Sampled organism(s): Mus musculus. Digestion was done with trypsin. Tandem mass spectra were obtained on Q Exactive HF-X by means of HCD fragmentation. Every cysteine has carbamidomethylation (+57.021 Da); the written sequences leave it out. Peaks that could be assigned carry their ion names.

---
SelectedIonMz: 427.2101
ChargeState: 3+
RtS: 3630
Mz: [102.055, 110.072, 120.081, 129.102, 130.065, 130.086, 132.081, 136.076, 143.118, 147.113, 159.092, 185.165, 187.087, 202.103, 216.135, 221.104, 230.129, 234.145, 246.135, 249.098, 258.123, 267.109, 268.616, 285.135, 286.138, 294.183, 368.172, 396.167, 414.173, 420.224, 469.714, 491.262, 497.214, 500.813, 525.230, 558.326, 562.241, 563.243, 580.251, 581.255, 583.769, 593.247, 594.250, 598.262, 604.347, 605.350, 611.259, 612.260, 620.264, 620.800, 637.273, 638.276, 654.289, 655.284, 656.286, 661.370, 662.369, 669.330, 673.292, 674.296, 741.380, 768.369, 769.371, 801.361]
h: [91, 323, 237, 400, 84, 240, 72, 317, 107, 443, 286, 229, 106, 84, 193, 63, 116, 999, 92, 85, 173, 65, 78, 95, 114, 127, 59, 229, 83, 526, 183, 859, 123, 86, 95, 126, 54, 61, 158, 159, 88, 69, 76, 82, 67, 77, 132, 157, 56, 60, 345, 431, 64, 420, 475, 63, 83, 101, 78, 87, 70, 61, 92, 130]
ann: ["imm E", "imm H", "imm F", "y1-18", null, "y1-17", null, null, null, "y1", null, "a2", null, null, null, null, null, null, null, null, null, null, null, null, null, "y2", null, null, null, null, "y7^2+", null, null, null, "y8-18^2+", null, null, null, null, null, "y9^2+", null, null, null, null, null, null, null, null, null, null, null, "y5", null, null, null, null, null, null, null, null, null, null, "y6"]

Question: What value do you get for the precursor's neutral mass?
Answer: From (m/z − 1.00728) × 3 we get 1278.608 Da.

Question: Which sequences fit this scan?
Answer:
1) LVEHFCAEFK | firm, 99%
Another precursor seems to contribute: EFHTTGLAWSK, charge 3, m/z 426.22; its peaks: y2 234.145, y3 420.224, y4 491.262, y5 604.347, y6 661.370, b6 673.292